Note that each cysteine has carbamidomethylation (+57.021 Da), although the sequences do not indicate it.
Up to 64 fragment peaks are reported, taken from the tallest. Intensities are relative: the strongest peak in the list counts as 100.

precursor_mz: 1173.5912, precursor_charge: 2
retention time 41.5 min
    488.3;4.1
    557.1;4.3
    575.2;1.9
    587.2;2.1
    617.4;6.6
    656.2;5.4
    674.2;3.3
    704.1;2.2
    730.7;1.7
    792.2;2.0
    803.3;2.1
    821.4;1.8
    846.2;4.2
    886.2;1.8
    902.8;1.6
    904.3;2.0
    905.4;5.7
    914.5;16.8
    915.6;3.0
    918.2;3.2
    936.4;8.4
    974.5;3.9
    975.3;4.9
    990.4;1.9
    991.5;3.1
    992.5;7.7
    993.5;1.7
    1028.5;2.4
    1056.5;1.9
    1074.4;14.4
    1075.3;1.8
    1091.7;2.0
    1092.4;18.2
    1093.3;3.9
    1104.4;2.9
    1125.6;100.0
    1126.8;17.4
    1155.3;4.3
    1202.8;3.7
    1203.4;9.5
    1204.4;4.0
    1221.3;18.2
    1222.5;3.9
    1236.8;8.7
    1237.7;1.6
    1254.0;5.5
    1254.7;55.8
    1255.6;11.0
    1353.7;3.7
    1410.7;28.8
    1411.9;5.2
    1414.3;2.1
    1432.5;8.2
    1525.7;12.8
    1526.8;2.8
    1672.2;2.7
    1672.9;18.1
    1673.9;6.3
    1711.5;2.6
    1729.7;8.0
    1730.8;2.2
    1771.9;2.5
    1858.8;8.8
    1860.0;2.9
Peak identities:
| m/z | ion |
|---|---|
| 617.4 | y5 |
| 914.5 | y8 +PSI |
| 1028.5 | y9 +N |
| 1125.6 | y10 +P |
| 1254.7 | y11 +E |
| 1353.7 | y12 +V |
| 1410.7 | y13 +G |
| 1525.7 | y14 +D |
| 1672.9 | y15 +F |
| 1771.9 | y16 +V |
| 575.2 | b6 |
| 674.2 | b7 +V |
| 821.4 | b8 +F |
| 936.4 | b9 +D |
| 1092.4 | b11 +GV |
| 1221.3 | b12 +E |
| 1432.5 | b14 +PN |
| 1729.7 | b17 +PSI |
| 1236.8 | y11-H2O |
| 557.1 | b6-H2O |
| 656.2 | b7-H2O |
| 803.3 | b8-H2O |
| 918.2 | b9-H2O |
| 975.3 | b10-H2O |
| 1074.4 | b11-H2O |
| 1203.4 | b12-H2O |
| 1858.8 | b18 or y17 |
| 915.6 | y8 M+1 |
| 1075.3 | b11-H2O M+1 |
| 1093.3 | b11 M+1 |
| 1126.8 | y10 M+1 |
| 1204.4 | b12-H2O M+1 |
| 1255.6 | y11 M+1 |
| 1411.9 | y13 M+1 |
| 1526.8 | y14 M+1 |
| 1673.9 | y15 M+1 |
| 1730.8 | b17 M+1 |
Match: AGMEVSVFDGVEPNPSIETVIR
P(correct): 99%
Formula: C102H164N26O35S
Monoisotopic mass: 2345.1573 Da
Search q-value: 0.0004
Organism: Acetobacterium wieringae
Observed mass: 2345.168 Da

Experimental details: Species listed for the study: Acetobacterium wieringae and Anaerotignum neopropionicum DSM 3847. Cell pellets lysed in SDS buffer with sonication; 60 µg protein run shortly on SDS-PAGE, lane cut into four slices, reduced, alkylated, in-gel trypsin digested, C18 cleanup; nanoLC C18 reversed phase, LTQ-Orbitrap XL positive mode, data-dependent CID MS/MS, label-free quantitation. Recorded for this sample: strain: Acetobacterium wieringae strain JM + Anaerotignum neopropionicum DSM 3847; material: cell pellet; treatment: carbon monoxide with 20 mM acetate; medium: basal medium with 1 mM formate, 0.1 g/L yeast extract, 20 mM acetate, CO/N2/CO2 (50:30:20) headspace; time: day 4; extract: SDS lysate, in-gel trypsin digest; fraction: gel slice 2. Peptides were generated by digestion with trypsin. Note that fragmentation was by CID. Fragment tolerance: 0.5 m/z.